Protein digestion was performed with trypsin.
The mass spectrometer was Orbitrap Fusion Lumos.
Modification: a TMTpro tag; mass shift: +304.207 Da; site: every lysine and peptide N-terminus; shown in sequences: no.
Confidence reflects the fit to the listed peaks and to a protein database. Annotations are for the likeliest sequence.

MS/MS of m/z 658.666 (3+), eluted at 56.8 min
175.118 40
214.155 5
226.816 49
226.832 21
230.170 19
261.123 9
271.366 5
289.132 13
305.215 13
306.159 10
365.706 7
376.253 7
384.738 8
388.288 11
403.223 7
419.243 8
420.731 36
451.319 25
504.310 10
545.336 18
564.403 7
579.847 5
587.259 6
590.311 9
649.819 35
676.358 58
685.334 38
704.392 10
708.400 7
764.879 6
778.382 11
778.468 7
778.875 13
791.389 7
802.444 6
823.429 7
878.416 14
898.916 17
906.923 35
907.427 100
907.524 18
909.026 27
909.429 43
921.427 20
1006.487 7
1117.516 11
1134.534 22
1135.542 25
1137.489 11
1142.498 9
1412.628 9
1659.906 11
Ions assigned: 175.118 y1; 306.159 y2; 419.243 y3; 676.358 y5; 791.389 y6; 878.416 y7; 1006.487 y8; 1134.534 y9; 1412.628 y11; 420.731 b4 2+; 649.819 b8 2+; 685.334 b9 2+; 778.382 b10 2+; 289.132 y2-NH3; 1117.516 y9-NH3; 545.336 b2-NH3; 708.400 b3-NH3; 823.429 b4-NH3; 305.215 cleaved tag; 1135.542 y9 M+1
Candidates, best first:
1) TRYDQQSDAWIMR: 0.99
Molecular formula: C79[13C]7H133N23[15N]2O26S; Neutral mass: 1972.976 Da